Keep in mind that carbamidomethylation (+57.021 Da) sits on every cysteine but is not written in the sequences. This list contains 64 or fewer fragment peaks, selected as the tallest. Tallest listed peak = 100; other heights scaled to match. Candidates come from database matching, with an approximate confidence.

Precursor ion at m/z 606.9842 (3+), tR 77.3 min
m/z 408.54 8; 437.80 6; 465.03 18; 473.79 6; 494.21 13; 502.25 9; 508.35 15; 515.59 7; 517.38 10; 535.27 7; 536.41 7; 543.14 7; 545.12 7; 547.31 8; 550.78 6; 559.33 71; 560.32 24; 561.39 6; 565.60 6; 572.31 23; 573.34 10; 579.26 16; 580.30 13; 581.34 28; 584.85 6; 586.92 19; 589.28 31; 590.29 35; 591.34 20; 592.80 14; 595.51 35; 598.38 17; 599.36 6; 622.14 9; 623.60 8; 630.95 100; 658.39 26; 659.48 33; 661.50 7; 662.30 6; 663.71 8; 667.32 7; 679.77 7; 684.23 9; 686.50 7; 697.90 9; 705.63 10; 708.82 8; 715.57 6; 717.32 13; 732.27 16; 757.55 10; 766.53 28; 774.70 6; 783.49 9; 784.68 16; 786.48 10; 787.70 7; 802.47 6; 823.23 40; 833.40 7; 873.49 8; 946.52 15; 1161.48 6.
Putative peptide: TGECK(+43.01)ITLSQVGDVLR, probability 60% or (+43.01)-TGECKITLSQVGDVLR, probability 25%
The site of the modification is ambiguous.
Annotation, taking the likeliest candidate: 473.79 -> b8++ | 494.21 -> y9++ | 502.25 -> y4 | 508.35 -> b9-H2O++ | 517.38 -> b9++ | 559.33 -> y5 | 560.32 -> y5 iso1 | 572.31 -> b10-H2O++ | 581.34 -> b10++ | 630.95 -> b11++ | 658.39 -> y6 | 659.48 -> b12++ | 686.50 -> y12++ | 717.32 -> b13++ | 732.27 -> b6 | 757.55 -> b14-H2O++ or y13-H2O++ | 766.53 -> y13++ or b14++ | 786.48 -> y7 | 823.23 -> b15++ | 833.40 -> b7 | 873.49 -> y8 | 946.52 -> b8 | 1161.48 -> b10

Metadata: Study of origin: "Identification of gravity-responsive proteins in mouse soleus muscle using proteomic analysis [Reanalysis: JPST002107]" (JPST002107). The sample derives from Mus musculus. Recorded for this sample: strain: C57BL/6J; material: soleus muscle; treatment: hypergravity. Protease for the digest: trypsin. The instrument in this experiment was LTQ Orbitrap Elite. Fragment masses are of low resolution, good to about 0.5 m/z.